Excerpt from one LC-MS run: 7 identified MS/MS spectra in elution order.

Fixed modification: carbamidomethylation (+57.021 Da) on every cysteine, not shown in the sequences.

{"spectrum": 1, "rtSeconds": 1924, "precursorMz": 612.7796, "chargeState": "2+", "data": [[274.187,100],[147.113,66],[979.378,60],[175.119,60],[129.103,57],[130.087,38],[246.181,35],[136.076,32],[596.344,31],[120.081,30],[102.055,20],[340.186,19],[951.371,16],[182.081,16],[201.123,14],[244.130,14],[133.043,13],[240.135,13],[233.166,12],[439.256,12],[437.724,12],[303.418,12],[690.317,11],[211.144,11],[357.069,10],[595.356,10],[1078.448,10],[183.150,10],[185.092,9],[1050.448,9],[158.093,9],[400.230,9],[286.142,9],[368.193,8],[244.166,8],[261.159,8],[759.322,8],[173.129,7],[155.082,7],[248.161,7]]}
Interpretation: WRDMTCEVK [0.90]
Molecular formula: C51H81N15O16S2; Monoisotopic mass: 1223.5427 Da
Matched peaks: 102.055 is imm E, 129.103 is y1-H2O, 130.087 is y1-NH3, 133.043 is imm C(cam), 147.113 is y1, 246.181 is y2, 979.378 is b7, 1050.448 is a8, 1078.448 is b8

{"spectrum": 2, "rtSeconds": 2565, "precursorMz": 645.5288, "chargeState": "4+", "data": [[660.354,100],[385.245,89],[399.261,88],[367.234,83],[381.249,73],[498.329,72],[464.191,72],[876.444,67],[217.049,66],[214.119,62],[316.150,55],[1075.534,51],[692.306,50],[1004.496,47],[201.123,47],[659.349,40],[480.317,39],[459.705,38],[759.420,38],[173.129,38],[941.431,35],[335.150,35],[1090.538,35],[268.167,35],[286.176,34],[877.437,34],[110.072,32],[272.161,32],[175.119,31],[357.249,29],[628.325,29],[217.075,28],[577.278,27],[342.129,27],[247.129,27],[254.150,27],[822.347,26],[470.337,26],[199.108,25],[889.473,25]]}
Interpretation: ENGGDRETFTHVCSAPEDIECR [0.90]
Molecular formula: C103H159N33O41S2; Monoisotopic mass: 2578.0813 Da
Matched peaks: 110.072 is imm H, 175.119 is y1, 335.150 is y2, 459.705 is y7++, 464.191 is y3, 577.278 is y4, 692.306 is y5, 822.347 is b15-H2O++

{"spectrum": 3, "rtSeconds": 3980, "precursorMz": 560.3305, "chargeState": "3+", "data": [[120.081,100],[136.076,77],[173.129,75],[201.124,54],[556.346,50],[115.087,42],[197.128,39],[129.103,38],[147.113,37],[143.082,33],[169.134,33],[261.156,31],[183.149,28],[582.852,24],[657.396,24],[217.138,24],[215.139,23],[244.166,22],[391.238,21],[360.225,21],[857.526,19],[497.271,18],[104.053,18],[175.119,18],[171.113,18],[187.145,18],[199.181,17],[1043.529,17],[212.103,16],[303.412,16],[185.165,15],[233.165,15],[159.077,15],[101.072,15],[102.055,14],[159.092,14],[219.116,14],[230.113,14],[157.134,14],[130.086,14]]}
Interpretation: AASATLPPITVTPVVNK [0.99]
Molecular formula: C76H131N19O23; Monoisotopic mass: 1677.9665 Da
Matched peaks: 115.087 is a2, 129.103 is y1-H2O, 130.086 is y1-NH3, 143.082 is b2, 147.113 is y1, 212.103 is b3-H2O, 230.113 is b3, 261.156 is y2, 360.225 is y3, 497.271 is b6-H2O, 556.346 is y5, 582.852 is y11++, 657.396 is y6

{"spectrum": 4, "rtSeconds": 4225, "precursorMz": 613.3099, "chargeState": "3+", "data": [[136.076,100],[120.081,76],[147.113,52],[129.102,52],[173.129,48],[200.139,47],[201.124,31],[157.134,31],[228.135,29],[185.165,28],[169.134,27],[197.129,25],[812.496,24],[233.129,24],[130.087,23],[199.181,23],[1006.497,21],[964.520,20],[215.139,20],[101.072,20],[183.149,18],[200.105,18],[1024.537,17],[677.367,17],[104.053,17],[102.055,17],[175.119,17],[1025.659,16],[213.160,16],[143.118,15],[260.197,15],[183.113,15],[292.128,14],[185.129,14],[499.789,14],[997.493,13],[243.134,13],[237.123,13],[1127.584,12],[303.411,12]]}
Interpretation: NLINDYVSNQTQGMIK [0.90]
Molecular formula: C78H128N22O27S; Monoisotopic mass: 1836.9040 Da
Matched peaks: 101.072 is imm Q, 104.053 is imm M, 129.102 is y1-H2O, 130.087 is y1-NH3, 136.076 is imm Y, 147.113 is y1, 200.139 is a2, 228.135 is b2, 260.197 is y2, 677.367 is y6, 1006.497 is y9

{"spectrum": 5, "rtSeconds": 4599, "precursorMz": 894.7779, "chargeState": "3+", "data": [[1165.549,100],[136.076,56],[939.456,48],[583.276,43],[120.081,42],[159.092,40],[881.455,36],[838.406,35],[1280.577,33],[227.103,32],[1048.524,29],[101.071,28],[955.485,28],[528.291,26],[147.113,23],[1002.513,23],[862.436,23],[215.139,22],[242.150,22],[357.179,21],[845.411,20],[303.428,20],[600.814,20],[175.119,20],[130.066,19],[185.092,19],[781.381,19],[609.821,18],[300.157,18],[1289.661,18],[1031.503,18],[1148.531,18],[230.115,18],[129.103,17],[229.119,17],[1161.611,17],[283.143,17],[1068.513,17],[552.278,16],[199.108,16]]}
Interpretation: QTPVHGLEWIGAIDPETGGTAYNQK [0.99]
Molecular formula: C119H180N32O39; Monoisotopic mass: 2681.3085 Da
Matched peaks: 101.071 is a1, 129.103 is y1-H2O, 136.076 is imm Y, 147.113 is y1, 159.092 is imm W, 199.108 is int TP, 227.103 is int PE, 229.119 is int ID, 230.115 is b2, 242.150 is int IGA, 300.157 is int GLE, 357.179 is int GAID, 552.278 is y4, 583.276 is y11++, 600.814 is b11-H2O++, 609.821 is b11++, 781.381 is y7, 838.406 is y8, 845.411 is b8-NH3, 862.436 is b8, 939.456 is y9, 1031.503 is b9-NH3, 1048.524 is b9, 1068.513 is y10, 1148.531 is y11-NH3, 1161.611 is b10, 1165.549 is y11, 1280.577 is y12, 1289.661 is b12

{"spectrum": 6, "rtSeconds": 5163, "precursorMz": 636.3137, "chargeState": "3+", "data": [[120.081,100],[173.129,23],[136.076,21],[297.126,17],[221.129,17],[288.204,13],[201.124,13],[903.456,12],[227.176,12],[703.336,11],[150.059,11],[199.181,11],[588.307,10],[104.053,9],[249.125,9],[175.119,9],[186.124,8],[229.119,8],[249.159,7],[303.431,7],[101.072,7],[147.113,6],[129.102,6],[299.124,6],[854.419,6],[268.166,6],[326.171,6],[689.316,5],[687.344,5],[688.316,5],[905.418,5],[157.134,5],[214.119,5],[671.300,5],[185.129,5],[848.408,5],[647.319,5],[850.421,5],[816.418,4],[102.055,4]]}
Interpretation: LYDPLDGMVSIDGQDIR [0.90]
Molecular formula: C82H131N21O29S; Monoisotopic mass: 1905.9142 Da
Matched peaks: 101.072 is imm Q, 104.053 is imm M, 136.076 is imm Y, 175.119 is y1, 249.159 is a2, 288.204 is y2, 326.171 is int DPL, 588.307 is y5, 703.336 is y6, 816.418 is y7, 903.456 is y8, 905.418 is b8

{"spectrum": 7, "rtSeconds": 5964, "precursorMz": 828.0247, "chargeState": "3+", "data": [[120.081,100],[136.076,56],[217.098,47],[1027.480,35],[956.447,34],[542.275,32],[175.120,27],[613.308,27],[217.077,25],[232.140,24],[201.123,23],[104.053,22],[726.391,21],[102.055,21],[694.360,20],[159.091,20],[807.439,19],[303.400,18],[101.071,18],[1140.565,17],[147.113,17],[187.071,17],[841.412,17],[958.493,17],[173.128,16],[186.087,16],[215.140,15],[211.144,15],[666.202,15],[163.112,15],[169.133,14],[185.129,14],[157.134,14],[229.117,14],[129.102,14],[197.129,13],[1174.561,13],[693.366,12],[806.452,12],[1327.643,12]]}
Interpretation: [-17.0265]-QYEM[+15.9949]DSQFQGELADDLAGFYR [0.90]
Molecular formula: C109H152N26O39S; Monoisotopic mass: 2481.0431 Da
Matched peaks: 101.071 is imm Q, 102.055 is imm E, 104.053 is imm M, 120.081 is imm F, 136.076 is imm Y, 157.134 is int LA-CO, 175.120 is y1, 185.129 is int LA, 186.087 is int QG, 187.071 is int GE, 201.123 is int DL-CO, 229.117 is int DL, 542.275 is y4, 613.308 is y5, 666.202 is b5, 726.391 is y6, 841.412 is y7, 956.447 is y8, 1027.480 is y9, 1140.565 is y10

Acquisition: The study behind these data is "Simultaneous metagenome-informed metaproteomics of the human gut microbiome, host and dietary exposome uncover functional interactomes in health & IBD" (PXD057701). Organisms in this study: Homo sapiens and Mus musculus. Metagenome-informed metaproteomics of stool and mucosa was used to profile host, dietary and microbial proteins together in mice and humans under colonization, diet changes, antibiotic perturbation and inflammation. These runs are mouse stool samples taken at different days of an antibiotic (ampicillin) perturbation. Stool lysed in 5% SDS, S-trap tryptic digestion, Oasis HLB cleanup; nanoUPLC HSS T3 C18, 155 min gradient; Q Exactive HF-X data-dependent Top10 label-free acquisition. The digestion used trypsin. Fragmentation was done with HCD.